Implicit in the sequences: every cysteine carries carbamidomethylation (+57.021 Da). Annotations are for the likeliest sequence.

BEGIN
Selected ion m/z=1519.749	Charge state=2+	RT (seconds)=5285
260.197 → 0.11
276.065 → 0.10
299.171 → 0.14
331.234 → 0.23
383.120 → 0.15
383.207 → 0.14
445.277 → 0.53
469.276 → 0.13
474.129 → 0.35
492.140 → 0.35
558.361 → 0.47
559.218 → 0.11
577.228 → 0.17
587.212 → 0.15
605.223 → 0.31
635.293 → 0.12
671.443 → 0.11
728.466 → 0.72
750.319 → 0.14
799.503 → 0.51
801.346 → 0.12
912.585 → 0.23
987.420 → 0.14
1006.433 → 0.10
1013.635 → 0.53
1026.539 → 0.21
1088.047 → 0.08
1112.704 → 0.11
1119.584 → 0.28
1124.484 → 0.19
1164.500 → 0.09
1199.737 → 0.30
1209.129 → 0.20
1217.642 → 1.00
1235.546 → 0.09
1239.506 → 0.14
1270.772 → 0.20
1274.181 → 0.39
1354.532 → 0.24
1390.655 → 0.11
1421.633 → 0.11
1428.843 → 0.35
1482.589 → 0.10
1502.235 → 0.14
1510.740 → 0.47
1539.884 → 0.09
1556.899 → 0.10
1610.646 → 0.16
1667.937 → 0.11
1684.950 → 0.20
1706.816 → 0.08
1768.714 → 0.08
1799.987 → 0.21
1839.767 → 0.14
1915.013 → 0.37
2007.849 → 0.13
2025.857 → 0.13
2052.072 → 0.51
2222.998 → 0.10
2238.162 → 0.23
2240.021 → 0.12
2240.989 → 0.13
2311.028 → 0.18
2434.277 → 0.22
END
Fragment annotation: y2 +LK 260.197; y3 +A 331.234; y4 +N 445.277; y5 +L 558.361; y6 +L 671.443; y7 +G 728.466; y8 +A 799.503; y9 +L 912.585; y10 +T 1013.635; y11 +V 1112.704; y12 +S 1199.737; y13 +A 1270.772; y15 +GT 1428.843; y16 +Q 1556.899; y17 +Q 1684.950; y18 +D 1799.987; y19 +D 1915.013; y20 +H 2052.072; y20^2 1026.539; y21 +W 2238.162; y21^2 1119.584; y23 +PV 2434.277; y23^2 1217.642; y24^2 +I 1274.181; b4 492.140; b5 +I 605.223; b7 +PV 801.346; b8 +W 987.420; b9 +H 1124.484; b10 +D 1239.506; b11 +D 1354.532; b12 +Q 1482.589; b13 +Q 1610.646; b15 +GT 1768.714; b16 +A 1839.767; b18 +SV 2025.857; b21 +TLA 2311.028; y16-NH3 1539.884; y17-NH3 1667.937; y23-NH3^2 1209.129; b4-H2O 474.129; b5-H2O 587.212; b18-H2O 2007.849; a5 577.228; precursor-H2O^2 1510.740; int CD 276.065; int LNA 299.171; int PVW 383.207; int PVWHD 635.293; int PVWHDD 750.319
Plausible peptides:
* ESCDIPVWHDDQQGTASVTLAGLLNALK, high
Modified residues: only the fixed ones
Bond coverage: 21 of 27
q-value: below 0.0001
Precursor neutral mass: 3037.483 Da

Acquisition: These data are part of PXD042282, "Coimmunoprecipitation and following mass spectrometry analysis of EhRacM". The sample material stems from Entamoeba histolytica HM-1:IMSS. The sample: strain: HM-1:IMSS; material: trophozoites; genotype: empty vector (pEhEx-HA mock); treatment: DSP crosslinking; medium: BIS medium; extract: anti-HA co-immunoprecipitation eluate. Digestion was done with trypsin. Instrument for these spectra: Orbitrap Fusion Lumos.